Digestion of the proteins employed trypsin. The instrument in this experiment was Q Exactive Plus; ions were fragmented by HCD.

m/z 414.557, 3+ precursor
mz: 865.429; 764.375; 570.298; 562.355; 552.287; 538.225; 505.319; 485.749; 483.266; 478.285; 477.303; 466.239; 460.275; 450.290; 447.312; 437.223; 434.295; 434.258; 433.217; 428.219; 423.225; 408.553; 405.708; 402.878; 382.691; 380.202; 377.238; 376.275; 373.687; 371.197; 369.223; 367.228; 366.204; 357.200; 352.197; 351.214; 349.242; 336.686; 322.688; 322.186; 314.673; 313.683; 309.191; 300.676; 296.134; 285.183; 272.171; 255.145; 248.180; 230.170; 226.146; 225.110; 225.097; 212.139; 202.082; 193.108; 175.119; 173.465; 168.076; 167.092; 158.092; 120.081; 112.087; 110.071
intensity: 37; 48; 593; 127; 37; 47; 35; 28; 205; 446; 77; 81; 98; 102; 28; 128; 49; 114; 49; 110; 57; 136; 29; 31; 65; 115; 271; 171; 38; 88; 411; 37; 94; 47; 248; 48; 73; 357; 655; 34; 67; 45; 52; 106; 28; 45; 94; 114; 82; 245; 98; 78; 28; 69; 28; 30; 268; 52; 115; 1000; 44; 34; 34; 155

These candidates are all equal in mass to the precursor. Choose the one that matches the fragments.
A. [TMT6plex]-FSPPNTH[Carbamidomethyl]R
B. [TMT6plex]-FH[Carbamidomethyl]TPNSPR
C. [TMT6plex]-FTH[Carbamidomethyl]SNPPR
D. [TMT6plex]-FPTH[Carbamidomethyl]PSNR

Best fit: C
b and y ions matched: 4 for A, 8 for B, 15 for C and 4 for D.

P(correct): 0.90
Peaks accounted for:
110.071  imm(H)
112.087  imm(R-NH3)
120.081  imm(F)
158.092  y_1-NH3
175.119  y_1
202.082  int. SN
230.170  intact tag
255.145  y_2-NH3
272.171  y_2
296.134  int. TH[Carbamidomethyl]
336.686  b_3^2
349.242  a_1
351.214  y_3-H2O
352.197  y_3-NH3
369.223  y_3
371.197  b_4-H2O^2
373.687  y_6-H2O^2
377.238  b_1
380.202  b_4^2
382.691  y_6^2
408.553  parent-H2O^3
428.219  b_5-H2O^2
433.217  y_7^2
437.223  b_5^2
450.290  a_2
460.275  b_2-H2O
466.239  y_4-NH3
478.285  b_2
483.266  y_4
485.749  b_6^2
552.287  y_5-H2O
570.298  y_5
764.375  y_6
865.429  y_7